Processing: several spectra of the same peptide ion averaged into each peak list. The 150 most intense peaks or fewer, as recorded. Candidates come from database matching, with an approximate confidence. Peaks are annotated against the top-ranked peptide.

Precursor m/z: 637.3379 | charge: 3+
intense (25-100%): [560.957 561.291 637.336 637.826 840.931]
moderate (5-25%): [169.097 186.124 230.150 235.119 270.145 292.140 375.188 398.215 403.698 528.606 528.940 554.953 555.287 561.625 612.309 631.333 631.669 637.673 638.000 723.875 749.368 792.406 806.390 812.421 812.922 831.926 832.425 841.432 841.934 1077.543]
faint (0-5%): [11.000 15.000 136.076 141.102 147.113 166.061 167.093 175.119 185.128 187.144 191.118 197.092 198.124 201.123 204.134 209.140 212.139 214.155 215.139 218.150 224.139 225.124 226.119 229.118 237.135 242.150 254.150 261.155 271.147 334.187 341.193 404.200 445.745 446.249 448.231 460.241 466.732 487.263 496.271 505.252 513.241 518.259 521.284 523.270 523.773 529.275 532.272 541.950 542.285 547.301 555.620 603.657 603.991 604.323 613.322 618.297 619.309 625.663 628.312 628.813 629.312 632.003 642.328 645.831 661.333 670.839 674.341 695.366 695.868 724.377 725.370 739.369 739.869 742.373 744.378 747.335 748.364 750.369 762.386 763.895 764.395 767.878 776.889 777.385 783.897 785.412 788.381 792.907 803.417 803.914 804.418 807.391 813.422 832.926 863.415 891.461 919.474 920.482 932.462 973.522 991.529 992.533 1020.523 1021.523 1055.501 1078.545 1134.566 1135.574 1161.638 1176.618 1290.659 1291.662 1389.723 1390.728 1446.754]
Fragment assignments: 147.113 -> y1; 186.124 -> y2-H2O; 204.134 -> y2; 212.139 -> b2-H2O; 230.150 -> b2; 334.187 -> int(PHV); 341.193 -> y3; 375.188 -> y7++; 448.231 -> int(PHVN); 523.270 -> int(T(gg)IGH); 528.606 -> y14+++; 528.940 -> y14+++ iso1; 529.275 -> y14+++ iso2; 547.301 -> int(PHVNV); 560.957 -> y15+++; 561.291 -> y15+++ iso1; 561.625 -> y15+++ iso2; 603.657 -> y16+++; 603.991 -> y16+++ iso1; 604.323 -> int(PHVNVG); 631.333 -> precursor-H2O+++; 631.669 -> precursor-H2O+++ iso1; 632.003 -> precursor-H2O+++ iso2; 637.336 -> precursor+++; 637.673 -> precursor+++ iso1; 638.000 -> precursor+++ iso2; 674.341 -> y12++; 723.875 -> y13++; 724.377 -> y13++ iso1; 749.368 -> y7; 750.369 -> y7 iso1; 776.889 -> b14-NH3++; 777.385 -> b14-NH3++ iso1; 783.897 -> y14-NH3++; 785.412 -> b14++; 792.406 -> y14++; 792.907 -> y14++ iso1; 831.926 -> y15-H2O++; 832.425 -> y15-H2O++ iso1; 832.926 -> y15-H2O++ iso2; 840.931 -> y15++; 841.432 -> y15++ iso1; 841.934 -> y15++ iso2; 1077.543 -> y9; 1078.545 -> y9 iso1; 1134.566 -> y10; 1135.574 -> y10 iso1; 1161.638 -> b10; 1446.754 -> y13
Assignment: TKPHVNVGT(gg)IGHVDHGK - 0.95
PTMs: a diglycine remnant of ubiquitin on T9
Monoisotopic mass: 1908.9918 Da
Explained intensity: 54%
Bonds covered: 11 of 16

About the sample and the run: The specimen is from Escherichia coli. Spectra were acquired by HCD fragmentation.